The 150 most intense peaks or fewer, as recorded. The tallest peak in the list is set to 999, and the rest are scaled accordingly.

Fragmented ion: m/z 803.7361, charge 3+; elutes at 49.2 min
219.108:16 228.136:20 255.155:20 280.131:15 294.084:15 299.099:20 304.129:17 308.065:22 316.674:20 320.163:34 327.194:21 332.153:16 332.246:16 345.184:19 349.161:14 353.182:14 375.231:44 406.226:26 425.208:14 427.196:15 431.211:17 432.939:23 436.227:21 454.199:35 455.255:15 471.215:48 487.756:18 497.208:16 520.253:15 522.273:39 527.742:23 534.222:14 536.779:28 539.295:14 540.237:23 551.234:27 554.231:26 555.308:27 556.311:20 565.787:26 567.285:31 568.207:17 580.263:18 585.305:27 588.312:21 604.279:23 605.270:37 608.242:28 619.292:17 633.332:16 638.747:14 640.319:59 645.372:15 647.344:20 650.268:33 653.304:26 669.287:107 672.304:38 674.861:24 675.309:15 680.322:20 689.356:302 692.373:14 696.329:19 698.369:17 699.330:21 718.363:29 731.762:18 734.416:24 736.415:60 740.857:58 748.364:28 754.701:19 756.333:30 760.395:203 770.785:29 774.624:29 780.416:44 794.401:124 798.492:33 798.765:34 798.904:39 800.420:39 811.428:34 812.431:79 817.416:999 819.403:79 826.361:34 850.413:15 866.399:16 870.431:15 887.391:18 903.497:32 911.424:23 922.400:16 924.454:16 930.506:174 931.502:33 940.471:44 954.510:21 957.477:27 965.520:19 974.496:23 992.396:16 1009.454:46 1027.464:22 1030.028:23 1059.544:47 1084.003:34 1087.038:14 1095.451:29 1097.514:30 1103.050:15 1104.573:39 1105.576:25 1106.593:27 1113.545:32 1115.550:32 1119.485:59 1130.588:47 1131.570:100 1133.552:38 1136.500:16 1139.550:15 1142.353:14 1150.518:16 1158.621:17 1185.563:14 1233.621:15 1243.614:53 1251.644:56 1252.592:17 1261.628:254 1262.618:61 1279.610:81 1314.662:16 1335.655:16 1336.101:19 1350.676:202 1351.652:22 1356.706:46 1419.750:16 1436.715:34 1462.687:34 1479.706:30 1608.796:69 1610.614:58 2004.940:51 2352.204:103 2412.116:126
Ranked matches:
* INLNENIYGTFAEIGAGQETVR - 99%
Modifications: none
Monoisotopic mass: 2408.1972 Da
Mass error: -4.5 ppm
Matched intensity: 46%
Cleavages seen: 12 of 21
Order taken from the database: I1-N2, L3-N4, E5-I7, G9-F11, Q18-E19, T20-R22
Interpreted peaks:
817.416,y8
689.356,y6
1261.628,b11-H2O
760.395,y7
1350.676,b12
930.506,y9
794.401,b7-NH3
1279.610,b11
1251.644,a11
1130.588,y11
1059.544,y10
375.231,y3
1462.687,b13-NH3
811.428,b7
320.163,int TFA
931.502,y9 13C
1113.545,y11-NH3
1115.550,b10-NH3
567.285,b5-NH3
1479.706,b13
718.363,y14++
957.477,b8-NH3
565.787,y11++
974.496,b8
228.136,b2
316.674,y5++
345.184,y6++
455.255,b4
1139.550,y21-H2O++

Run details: The sample was prepared from Flavobacterium johnsoniae. Peptides were produced with trypsin as the protease. Measurements were performed with timsTOF Pro as the instrument.